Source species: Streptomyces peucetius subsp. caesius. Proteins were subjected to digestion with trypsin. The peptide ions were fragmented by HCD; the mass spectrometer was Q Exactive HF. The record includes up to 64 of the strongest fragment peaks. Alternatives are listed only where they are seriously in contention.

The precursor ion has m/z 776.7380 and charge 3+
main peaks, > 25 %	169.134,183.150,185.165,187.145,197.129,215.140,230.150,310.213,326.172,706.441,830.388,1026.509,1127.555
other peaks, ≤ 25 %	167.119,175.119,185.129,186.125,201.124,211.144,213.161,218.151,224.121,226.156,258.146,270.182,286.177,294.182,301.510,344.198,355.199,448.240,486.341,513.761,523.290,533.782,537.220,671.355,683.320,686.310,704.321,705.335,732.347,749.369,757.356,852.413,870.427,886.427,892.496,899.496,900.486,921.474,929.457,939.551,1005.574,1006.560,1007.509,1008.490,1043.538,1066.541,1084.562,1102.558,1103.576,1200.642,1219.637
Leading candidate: ITIASGKGGDTTVTPVFC[Carbamidomethyl]GTAFK - very likely, 90%
Modifications: carbamidomethylation on C18
Calculated mass: 2327.1831 Da
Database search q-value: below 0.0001
Neutral mass: 2327.192 Da
Order taken from the database: I1-T2, I3-D10, T11-V13, G19-A21, F22-K23
Peak labels: 1026.509 = y9, 830.388 = y7, 215.140 = b2, 187.145 = a2, 197.129 = b2-H2O, 1127.555 = y10, 310.213 = b3-H2O, 513.761 = y9++, 683.320 = y6, 929.457 = y8, 1084.562 = b12-H2O, 185.129 = internal IA, 523.290 = y5, 900.486 = b10, 186.125 = internal GK, 344.198 = internal PVF, 294.182 = y2, 201.124 = internal TV, 286.177 = internal TIA